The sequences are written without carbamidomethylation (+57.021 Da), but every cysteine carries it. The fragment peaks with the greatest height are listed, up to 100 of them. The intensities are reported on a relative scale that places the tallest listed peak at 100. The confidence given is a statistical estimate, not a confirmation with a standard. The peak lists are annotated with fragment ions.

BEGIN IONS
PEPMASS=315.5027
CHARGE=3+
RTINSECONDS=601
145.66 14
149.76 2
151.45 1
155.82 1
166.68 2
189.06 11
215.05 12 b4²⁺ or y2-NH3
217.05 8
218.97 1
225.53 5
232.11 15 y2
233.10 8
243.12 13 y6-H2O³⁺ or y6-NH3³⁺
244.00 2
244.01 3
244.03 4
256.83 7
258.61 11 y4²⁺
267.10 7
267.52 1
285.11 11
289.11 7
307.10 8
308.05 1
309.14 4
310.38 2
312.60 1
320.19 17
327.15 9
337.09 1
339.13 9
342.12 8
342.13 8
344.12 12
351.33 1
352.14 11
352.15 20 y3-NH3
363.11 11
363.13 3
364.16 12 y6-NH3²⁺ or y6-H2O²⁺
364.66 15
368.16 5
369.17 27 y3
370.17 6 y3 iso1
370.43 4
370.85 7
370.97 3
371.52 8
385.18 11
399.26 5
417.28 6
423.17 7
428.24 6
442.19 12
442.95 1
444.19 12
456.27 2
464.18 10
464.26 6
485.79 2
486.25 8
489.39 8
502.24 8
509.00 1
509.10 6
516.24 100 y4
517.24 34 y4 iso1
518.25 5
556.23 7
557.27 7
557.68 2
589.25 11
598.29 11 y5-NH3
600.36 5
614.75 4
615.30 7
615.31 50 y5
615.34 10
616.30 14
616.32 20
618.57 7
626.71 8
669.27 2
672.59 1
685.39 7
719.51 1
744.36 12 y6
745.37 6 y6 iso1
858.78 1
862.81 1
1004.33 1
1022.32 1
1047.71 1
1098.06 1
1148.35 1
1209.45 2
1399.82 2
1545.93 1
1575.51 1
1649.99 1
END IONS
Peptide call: ISEVFHGR
ID confidence: high, 98%
Formula: C42H65N13O12
Error: -1.4 ppm
Explained intensity: 40%
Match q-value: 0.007
Measured neutral mass: 943.486 Da

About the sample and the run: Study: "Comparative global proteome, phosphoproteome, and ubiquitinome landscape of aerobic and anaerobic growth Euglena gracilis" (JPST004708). The sample is from Euglena gracilis. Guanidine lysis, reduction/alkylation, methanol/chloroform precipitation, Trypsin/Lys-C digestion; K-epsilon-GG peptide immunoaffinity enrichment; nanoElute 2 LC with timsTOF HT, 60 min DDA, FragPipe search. Conditions of this sample: strain: NIES-48; material: cells; treatment: aerobic; medium: nitrogen-free modified Cramer-Myers medium pH 3.5; extract: K-epsilon-GG ubiquitin remnant peptide enrichment; method: timsTOF HT, 60 min gradient, DDA. The enzyme used for digestion was trypsin. Fragment masses are of low resolution, good to about 0.5 m/z.